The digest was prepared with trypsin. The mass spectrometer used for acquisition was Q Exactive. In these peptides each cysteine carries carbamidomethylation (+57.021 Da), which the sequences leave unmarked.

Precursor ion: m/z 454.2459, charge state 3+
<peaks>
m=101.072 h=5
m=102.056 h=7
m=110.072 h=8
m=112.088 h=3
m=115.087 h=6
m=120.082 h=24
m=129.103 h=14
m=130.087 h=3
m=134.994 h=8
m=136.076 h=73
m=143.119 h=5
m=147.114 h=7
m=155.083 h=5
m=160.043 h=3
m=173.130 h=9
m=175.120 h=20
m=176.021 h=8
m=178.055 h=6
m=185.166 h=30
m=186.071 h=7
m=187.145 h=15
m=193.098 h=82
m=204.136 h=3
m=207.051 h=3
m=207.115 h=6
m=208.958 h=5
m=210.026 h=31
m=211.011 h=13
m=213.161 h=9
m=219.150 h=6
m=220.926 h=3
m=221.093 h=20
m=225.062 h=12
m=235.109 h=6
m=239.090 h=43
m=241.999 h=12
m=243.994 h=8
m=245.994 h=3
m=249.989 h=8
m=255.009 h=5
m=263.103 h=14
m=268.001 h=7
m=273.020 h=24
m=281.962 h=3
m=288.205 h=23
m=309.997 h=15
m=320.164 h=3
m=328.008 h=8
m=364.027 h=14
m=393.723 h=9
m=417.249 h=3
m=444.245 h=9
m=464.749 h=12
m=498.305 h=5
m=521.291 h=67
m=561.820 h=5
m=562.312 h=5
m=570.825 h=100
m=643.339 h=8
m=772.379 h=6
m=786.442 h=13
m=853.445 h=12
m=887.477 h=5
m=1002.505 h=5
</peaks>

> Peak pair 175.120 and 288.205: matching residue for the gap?
They sit 113.085 apart, and that matches leucine or isoleucine (L/I) (residue mass 113.084).

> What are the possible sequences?
GYVLREPEELR [confident, 99%]

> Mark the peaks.
102.056: imm E
112.088: imm R-NH3
136.076: imm Y
175.120: y1
185.166: internal VL-CO
193.098: a2
213.161: internal VL
221.093: b2
288.205: y2
320.164: b3
417.249: y3
464.749: y7++
498.305: internal VLRE
521.291: y8++
561.820: y9-H2O++
562.312: y9-NH3++
570.825: y9++
643.339: y5